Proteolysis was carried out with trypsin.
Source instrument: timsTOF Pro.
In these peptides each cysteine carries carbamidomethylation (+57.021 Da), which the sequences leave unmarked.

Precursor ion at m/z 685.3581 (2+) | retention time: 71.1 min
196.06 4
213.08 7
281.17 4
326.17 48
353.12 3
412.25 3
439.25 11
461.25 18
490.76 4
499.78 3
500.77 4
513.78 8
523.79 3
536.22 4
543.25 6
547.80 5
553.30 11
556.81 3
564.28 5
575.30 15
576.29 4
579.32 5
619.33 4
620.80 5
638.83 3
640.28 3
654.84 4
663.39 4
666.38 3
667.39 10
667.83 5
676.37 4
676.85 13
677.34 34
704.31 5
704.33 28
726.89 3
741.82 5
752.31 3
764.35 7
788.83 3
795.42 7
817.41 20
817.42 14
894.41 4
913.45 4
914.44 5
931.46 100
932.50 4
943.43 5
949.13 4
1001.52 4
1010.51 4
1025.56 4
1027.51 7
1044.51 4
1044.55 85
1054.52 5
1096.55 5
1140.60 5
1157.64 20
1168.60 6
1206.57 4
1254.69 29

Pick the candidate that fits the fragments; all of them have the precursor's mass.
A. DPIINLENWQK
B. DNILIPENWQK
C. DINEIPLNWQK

Option: A; peptide: DPIINLENWQK. Matched b and y ions by option: 15 for A, 6 for B and 4 for C.

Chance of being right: 99%
Peaks accounted for: 461.25 y3; 575.30 y4; 704.33 y5; 817.42 y6; 931.46 y7; 1044.55 y8; 1157.64 y9; 579.32 y9++; 1254.69 y10; 213.08 b2; 326.17 b3; 439.25 b4; 553.30 b5; 666.38 b6; 795.42 b7; 913.45 y7-H2O; 914.44 y7-NH3; 1027.51 y8-NH3; 1140.60 y9-NH3; 619.33 y10-NH3++; 1206.57 b10-NH3; 676.85 parent-NH3++; 543.25 internal LENW